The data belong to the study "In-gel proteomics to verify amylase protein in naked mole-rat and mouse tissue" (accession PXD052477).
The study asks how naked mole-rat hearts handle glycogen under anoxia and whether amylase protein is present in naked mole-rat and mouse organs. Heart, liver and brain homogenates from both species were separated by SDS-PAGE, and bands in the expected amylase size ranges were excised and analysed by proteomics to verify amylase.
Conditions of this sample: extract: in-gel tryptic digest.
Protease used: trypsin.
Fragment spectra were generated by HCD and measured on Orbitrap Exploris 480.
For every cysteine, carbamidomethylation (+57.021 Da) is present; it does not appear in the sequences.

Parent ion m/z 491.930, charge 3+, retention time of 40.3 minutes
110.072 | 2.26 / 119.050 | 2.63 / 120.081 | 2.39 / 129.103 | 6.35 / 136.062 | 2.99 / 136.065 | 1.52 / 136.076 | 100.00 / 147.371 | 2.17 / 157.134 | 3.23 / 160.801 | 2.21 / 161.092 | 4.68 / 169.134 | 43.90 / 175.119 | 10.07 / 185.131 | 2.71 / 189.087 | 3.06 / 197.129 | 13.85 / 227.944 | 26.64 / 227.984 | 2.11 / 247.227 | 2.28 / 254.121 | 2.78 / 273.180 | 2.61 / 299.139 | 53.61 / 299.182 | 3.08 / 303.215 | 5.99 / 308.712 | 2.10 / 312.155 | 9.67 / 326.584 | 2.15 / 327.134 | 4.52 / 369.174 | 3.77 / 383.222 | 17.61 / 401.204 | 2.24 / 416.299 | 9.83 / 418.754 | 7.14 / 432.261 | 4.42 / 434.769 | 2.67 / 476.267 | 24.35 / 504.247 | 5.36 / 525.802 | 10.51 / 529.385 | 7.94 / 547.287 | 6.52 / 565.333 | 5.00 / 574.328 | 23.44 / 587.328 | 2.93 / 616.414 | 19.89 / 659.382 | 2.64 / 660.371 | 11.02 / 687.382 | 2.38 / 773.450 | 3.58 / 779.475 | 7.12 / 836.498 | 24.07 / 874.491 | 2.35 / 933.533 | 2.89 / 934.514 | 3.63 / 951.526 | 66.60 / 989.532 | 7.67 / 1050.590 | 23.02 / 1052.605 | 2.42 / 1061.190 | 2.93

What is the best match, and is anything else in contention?
YYPVDGYSLLKR
Est. probability: 0.99

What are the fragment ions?
m/z 175.12: y1+
m/z 303.22: y2+
m/z 416.30: y3+
m/z 529.39: y4+
m/z 616.41: y5+
m/z 308.71: y5++
m/z 779.48: y6+
m/z 836.50: y7+
m/z 418.75: y7++
m/z 951.53: y8+
m/z 476.27: y8++
m/z 1050.59: y9+
m/z 525.80: y9++
m/z 574.33: y10++
m/z 383.22: y10+++
m/z 327.13: b2+
m/z 299.14: a2+
m/z 169.13: internal-PV-CO
m/z 197.13: internal-PV
m/z 312.16: internal-PVD
m/z 369.17: internal-PVDG
m/z 136.08: imm(Y)